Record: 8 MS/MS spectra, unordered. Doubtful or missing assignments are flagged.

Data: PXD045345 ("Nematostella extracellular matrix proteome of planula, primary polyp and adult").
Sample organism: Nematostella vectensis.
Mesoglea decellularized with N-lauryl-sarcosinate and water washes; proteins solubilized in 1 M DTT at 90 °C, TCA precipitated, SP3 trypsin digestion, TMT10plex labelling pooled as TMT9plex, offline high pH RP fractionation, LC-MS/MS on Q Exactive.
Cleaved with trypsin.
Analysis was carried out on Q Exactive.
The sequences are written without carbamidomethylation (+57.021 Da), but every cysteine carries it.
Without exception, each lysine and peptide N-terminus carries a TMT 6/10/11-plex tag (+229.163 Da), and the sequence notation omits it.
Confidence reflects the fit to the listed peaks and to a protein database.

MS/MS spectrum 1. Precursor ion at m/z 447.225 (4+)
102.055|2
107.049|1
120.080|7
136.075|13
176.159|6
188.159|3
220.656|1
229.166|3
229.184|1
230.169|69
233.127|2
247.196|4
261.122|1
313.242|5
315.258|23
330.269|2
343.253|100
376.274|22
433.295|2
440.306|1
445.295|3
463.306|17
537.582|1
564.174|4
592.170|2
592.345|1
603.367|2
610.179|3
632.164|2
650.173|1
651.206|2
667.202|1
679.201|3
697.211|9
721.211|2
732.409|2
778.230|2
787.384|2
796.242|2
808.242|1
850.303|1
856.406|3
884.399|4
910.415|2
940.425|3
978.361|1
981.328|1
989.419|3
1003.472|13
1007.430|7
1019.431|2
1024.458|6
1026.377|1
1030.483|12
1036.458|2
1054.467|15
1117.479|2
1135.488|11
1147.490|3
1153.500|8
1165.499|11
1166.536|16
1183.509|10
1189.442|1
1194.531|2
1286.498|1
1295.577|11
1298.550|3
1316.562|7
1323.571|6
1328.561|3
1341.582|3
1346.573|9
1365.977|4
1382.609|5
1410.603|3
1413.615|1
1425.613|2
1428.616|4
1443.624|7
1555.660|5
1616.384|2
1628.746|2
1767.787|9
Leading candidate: unassigned
Measured neutral mass: 1784.871 Da

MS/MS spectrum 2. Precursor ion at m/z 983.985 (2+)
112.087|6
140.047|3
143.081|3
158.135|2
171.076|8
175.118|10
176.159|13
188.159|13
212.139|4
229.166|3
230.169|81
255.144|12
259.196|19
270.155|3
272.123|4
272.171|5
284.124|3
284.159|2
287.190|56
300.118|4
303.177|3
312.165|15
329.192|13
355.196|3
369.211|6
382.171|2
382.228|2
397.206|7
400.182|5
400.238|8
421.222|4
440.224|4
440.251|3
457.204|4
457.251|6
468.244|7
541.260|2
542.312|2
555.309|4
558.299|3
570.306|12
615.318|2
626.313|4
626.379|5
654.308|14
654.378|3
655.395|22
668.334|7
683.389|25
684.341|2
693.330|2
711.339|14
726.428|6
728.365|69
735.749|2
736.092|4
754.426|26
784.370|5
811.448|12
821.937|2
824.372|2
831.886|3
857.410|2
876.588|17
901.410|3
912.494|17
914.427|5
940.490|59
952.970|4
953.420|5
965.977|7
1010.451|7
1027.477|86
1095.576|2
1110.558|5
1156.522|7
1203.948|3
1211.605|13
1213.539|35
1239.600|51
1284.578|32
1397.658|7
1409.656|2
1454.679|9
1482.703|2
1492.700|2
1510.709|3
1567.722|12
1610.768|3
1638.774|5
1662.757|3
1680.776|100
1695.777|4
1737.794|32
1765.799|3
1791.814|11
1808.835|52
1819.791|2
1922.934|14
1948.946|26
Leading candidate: GP(+15.99)P(+15.99)GLAGEP(+15.99)GEP(+15.99)GTQGPR (0.90)
PTMs: oxidation on P2, oxidation on P3, oxidation on P9 and oxidation on P12 | Chemical formula: C79[13C]4H132N23[15N]O31 | Explained intensity: 76% | Measured neutral mass: 1965.955 Da | Order not fixed by the main ion series: none
Assigned peaks:
1680.78,y17
1027.48,y10
230.17,whole tag
728.37,y7
940.49,b8
287.19,b1
1239.60,b11
1213.54,y12
1284.58,y13
754.43,b6
683.39,b5
655.40,a5
259.20,a1
912.49,a8
312.17,y3-NH3
711.34,y7-NH3
1211.61,a11
329.19,y3
255.14,y2-NH3
570.31,b4
811.45,b7
1567.72,y16
175.12,y1
1454.68,y15
400.24,b2
171.08,int. P(+15.99)G
468.24,int. P(+15.99)P(+15.99)GLA
1010.45,y10-NH3
1156.52,y11
397.21,int. P(+15.99)P(+15.99)GL
1397.66,y14
112.09,imm R-NH3
726.43,a6
457.25,y4
1110.56,b10
1638.77,b15
914.43,y9
272.17,y2
400.18,int. P(+15.99)GTQ
784.37,y16 2+
457.20,int. P(+15.99)GTQG
440.22,y4-NH3
300.12,int. GEP(+15.99)
272.12,int. P(+15.99)GT
558.30,y5
1662.76,y17-H2O
831.89,y17-H2O 2+
1510.71,b14
284.12,int. P(+15.99)P(+15.99)G
355.20,int. P(+15.99)GLA
143.08,int. P(+15.99)G-CO
542.31,a4
857.41,y8
284.16,int. P(+15.99)GL
615.32,y6
541.26,int. P(+15.99)GLAGE
382.23,b2-H2O
1492.70,b14-H2O

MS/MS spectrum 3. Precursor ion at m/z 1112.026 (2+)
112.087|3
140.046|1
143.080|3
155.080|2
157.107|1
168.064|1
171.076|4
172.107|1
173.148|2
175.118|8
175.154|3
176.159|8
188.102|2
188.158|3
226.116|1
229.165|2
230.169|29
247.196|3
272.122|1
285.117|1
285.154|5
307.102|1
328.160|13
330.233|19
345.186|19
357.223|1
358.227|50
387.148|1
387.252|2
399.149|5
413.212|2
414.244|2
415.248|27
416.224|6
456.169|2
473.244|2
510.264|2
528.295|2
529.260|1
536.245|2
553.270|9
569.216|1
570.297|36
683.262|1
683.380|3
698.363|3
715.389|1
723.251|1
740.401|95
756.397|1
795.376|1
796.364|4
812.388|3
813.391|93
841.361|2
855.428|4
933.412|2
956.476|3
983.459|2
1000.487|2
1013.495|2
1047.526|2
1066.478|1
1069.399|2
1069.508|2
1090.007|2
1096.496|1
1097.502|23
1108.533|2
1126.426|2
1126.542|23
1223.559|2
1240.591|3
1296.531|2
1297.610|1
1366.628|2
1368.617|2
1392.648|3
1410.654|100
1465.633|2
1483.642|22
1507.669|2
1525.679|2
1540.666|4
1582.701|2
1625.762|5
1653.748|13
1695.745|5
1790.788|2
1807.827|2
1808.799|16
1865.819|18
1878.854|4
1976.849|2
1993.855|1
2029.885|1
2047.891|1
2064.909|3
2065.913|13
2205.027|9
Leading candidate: QGP(+15.99)P(+15.99)GDP(+15.99)GNP(+15.99)GTDGLPGAP(+15.99)GR (0.75); something unlisted (0.25)
Measured neutral mass: 2222.037 Da
Assigned peaks:
1410.65,y15
740.40,y8
813.39,b6
358.23,b1
570.30,y6
230.17,whole tag
415.25,b2
1126.54,y12
1097.50,b9
1483.64,b13
345.19,y3
330.23,a1
1865.82,y20
1808.80,y19
328.16,y3-NH3
1653.75,b15
553.27,y6-NH3
175.12,y1
416.22,y4
1695.75,y18
399.15,int. P(+15.99)P(+15.99)GD
1625.76,a15
171.08,int. GP(+15.99)
1878.85,b18
796.36,b6-NH3
1540.67,b14
855.43,y9
1240.59,y13
698.36,b5
1392.65,y15-H2O
112.09,imm R-NH3
683.38,y7
956.48,y10
143.08,int. GP(+15.99)-CO
1582.70,y17
983.46,b8
387.25,a2
933.41,y20 2+
528.30,b3
1223.56,y13-NH3
456.17,int. P(+15.99)GDP(+15.99)G
1507.67,y16-H2O
1108.53,y12-H2O
473.24,y5
1465.63,b13-H2O
1790.79,b17-NH3
1525.68,y16
1368.62,b12
155.08,int. PG
1807.83,b17
1013.50,y11
1069.51,a9
1297.61,y14
795.38,b6-H2O
157.11,y1-H2O
226.12,int. PGA
285.12,int. P(+15.99)GN
387.15,int. P(+15.99)GTD
272.12,int. P(+15.99)GT
569.22,int. P(+15.99)P(+15.99)GDP(+15.99)G

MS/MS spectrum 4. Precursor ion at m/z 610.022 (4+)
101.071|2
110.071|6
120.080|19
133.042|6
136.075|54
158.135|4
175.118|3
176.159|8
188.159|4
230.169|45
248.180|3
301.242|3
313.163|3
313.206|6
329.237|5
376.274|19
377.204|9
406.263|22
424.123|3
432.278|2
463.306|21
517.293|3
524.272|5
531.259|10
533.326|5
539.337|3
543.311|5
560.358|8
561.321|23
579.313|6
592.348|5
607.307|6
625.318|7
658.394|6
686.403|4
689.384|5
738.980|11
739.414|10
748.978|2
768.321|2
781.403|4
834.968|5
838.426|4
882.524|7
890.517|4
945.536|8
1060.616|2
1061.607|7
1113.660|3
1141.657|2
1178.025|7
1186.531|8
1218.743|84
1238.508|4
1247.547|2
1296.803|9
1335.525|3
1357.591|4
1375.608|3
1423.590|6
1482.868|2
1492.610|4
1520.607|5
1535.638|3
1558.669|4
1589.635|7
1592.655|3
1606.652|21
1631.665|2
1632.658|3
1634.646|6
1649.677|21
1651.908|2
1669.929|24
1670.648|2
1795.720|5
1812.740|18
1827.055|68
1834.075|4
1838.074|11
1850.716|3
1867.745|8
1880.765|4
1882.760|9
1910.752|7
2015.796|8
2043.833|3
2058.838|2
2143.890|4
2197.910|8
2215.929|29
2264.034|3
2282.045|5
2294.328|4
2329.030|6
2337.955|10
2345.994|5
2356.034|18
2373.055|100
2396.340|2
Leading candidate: no confident match
Measured neutral mass: 2436.059 Da

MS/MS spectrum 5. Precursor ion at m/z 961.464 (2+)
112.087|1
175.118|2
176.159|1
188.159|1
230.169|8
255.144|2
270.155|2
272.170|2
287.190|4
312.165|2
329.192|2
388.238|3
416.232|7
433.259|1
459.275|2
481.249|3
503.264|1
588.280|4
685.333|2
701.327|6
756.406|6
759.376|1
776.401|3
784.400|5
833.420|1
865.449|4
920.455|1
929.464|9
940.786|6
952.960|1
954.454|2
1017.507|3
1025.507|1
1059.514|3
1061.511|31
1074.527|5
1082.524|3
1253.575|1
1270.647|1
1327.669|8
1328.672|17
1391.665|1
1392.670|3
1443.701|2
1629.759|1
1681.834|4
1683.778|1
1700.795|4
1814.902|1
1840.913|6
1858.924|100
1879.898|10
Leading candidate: GEDGPVGPSGPP(+15.99)GPM(+15.99)GPR (0.15); GEDGPVGPSGPP(+15.99)GP(+15.99)MGPR (0.10); GEDGPVGPSGP(+15.99)P(+15.99)GPMGPR (0.10); something unlisted (0.65)
Measured neutral mass: 1920.913 Da
Assigned peaks for the leading candidate:
929.46,precursor-CH4SO 2+
1327.67,y15-CH4SO
230.17,whole tag
416.23,b2
756.41,a6
784.40,b6
1074.53,y12-CH4SO
588.28,b4
287.19,b1
388.24,a2
1082.52,b10
1017.51,y11-CH4SO
776.40,y8-CH4SO
329.19,y3
312.17,y3-NH3
175.12,y1
255.14,y2-NH3
685.33,b5
272.17,y2
112.09,imm R-NH3
833.42,y9-CH4SO
1270.65,y14-CH4SO
1025.51,b9
1391.67,y15
503.26,a3
920.46,b8-H2O

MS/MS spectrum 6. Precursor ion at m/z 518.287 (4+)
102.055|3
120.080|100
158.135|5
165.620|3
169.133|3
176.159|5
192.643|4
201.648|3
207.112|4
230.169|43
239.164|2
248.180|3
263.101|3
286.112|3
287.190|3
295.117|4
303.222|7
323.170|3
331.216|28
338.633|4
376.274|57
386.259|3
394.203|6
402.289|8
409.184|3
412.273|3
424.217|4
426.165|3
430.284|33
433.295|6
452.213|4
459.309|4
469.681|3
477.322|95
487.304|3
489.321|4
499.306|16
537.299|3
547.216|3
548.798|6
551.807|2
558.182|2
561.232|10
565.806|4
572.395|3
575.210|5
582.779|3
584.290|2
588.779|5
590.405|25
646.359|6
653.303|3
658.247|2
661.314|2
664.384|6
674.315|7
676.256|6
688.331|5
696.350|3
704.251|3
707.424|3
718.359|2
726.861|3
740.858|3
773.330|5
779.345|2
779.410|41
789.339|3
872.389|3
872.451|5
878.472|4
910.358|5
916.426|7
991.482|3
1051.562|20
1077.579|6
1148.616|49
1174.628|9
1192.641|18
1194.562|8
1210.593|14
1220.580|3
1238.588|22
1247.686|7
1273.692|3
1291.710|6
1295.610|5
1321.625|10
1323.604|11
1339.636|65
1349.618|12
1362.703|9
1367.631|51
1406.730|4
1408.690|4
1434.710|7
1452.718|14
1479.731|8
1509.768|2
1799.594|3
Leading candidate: TVSFDVPPQEILTK, carrying a potassium ion in place of a proton (+37.956 Da) at an undetermined site (0.90)
Measured neutral mass: 2069.119 Da
Assigned peaks:
120.08,imm F
477.32,y2
1339.64,a10
376.27,y1
1367.63,b10
230.17,whole tag
779.41,b5
430.28,b2
331.22,b1
590.41,y3
1192.64,y8
499.31,b3-H2O
1349.62,b10-H2O
1174.63,y8-H2O
402.29,a2
303.22,a1
664.38,b4
1291.71,y9
1077.58,y7-H2O
646.36,y9 2+
1406.73,y10
489.32,a3
878.47,b6
459.31,y2-H2O
572.40,y3-H2O
263.10,int. FD
287.19,y3-NH3 2+
323.17,int. PPQ
412.27,b2-H2O
239.16,y2 2+

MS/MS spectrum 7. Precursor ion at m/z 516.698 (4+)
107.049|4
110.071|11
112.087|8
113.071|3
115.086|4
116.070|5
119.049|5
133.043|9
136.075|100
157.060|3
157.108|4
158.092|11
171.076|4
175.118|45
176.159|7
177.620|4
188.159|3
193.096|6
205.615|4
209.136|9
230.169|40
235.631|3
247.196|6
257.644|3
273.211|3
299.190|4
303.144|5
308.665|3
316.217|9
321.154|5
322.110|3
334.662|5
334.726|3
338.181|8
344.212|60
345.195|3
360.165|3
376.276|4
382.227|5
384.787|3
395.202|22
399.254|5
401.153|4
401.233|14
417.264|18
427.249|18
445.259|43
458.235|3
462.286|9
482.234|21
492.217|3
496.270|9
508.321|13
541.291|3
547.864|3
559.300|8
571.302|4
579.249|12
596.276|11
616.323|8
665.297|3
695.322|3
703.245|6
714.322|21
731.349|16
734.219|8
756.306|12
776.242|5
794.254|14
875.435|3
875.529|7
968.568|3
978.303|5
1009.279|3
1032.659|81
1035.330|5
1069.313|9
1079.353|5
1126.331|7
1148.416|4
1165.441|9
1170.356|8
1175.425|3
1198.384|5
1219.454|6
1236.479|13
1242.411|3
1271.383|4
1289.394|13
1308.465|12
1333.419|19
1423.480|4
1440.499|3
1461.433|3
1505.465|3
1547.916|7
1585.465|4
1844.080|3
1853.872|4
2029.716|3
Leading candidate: NTNGDYTCDCNSGYR with a calcium ion in place of two protons (+37.947 Da) (unlocalised) (0.90)
Measured neutral mass: 2062.763 Da
Assigned peaks:
136.08,imm Y
344.21,b1
175.12,y1
445.26,b2
230.17,whole tag
395.20,y3
482.23,y4
714.32,b5-NH3
1333.42,y10
417.26,a2
427.25,b2-H2O
731.35,b5
756.31,y6
1308.47,b9
579.25,y5-NH3
596.28,y5
158.09,y1-NH3
133.04,imm C(cam)
316.22,a1
1069.31,y8
112.09,imm R-NH3
1170.36,y9
338.18,y2
616.32,b4
559.30,b3
321.15,y2-NH3
157.11,y1-H2O
1505.47,y12
541.29,b3-H2O

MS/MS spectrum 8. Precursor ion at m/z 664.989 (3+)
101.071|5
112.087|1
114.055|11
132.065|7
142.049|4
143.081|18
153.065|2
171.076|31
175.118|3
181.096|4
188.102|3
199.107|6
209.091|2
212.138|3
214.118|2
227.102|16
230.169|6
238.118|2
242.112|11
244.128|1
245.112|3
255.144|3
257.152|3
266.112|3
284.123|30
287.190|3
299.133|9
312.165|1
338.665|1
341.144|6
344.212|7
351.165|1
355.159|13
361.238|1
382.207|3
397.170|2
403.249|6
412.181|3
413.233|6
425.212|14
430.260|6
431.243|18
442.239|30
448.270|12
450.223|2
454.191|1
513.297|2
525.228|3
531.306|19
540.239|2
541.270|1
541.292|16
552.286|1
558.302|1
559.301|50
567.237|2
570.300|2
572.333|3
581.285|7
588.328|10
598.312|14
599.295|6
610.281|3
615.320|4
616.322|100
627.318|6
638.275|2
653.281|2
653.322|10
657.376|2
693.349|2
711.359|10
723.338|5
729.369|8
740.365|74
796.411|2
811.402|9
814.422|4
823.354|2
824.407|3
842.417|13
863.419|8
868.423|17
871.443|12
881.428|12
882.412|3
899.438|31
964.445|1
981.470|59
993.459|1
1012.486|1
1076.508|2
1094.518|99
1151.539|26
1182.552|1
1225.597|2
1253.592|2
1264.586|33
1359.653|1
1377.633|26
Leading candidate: GGSQGP(+15.99)P(+15.99)GP(+15.99)P(+15.99)GAP(+15.99)GQP(+15.99)GPR (0.75); something unlisted (0.25)
Measured neutral mass: 1991.945 Da
Assigned peaks:
616.32,b5
1094.52,y11
740.37,y7
981.47,y10
559.30,b4
1264.59,y13
899.44,b8
171.08,int. GP(+15.99)
284.12,int. GP(+15.99)P(+15.99)
442.24,y4
1151.54,y12
1377.63,y14
531.31,a4
431.24,b3
143.08,int. GP(+15.99)-CO
868.42,y9
541.29,b4-H2O
227.10,int. P(+15.99)P(+15.99)
425.21,y4-NH3
598.31,b5-H2O
842.42,b7
355.16,int. P(+15.99)P(+15.99)GA
871.44,a8
881.43,b8-H2O
242.11,int. QP(+15.99)
711.36,b6-H2O
588.33,a5
299.13,int. QGP(+15.99)
811.40,y8
729.37,b6
344.21,b2
199.11,int. P(+15.99)P(+15.99)-CO
599.30,b5-NH3
341.14,int. GP(+15.99)P(+15.99)G
230.17,whole tag
403.25,a3
413.23,b3-H2O
627.32,y6
101.07,imm Q
723.34,y7-NH3
814.42,a7
882.41,b8-NH3
525.23,int. P(+15.99)GP(+15.99)P(+15.99)GA
412.18,int. QGP(+15.99)P(+15.99)
255.14,y2-NH3
287.19,b1
175.12,y1
824.41,b7-H2O
1253.59,b12
214.12,int. QP(+15.99)-CO
567.24,int. P(+15.99)P(+15.99)GP(+15.99)P(+15.99)G
1225.60,a12
540.24,int. P(+15.99)GAP(+15.99)GQ
397.17,int. P(+15.99)P(+15.99)GP(+15.99)
570.30,y5
112.09,imm R-NH3
964.45,y10-NH3
1012.49,b9
312.17,y3-NH3
454.19,int. P(+15.99)GP(+15.99)P(+15.99)G
1182.55,b11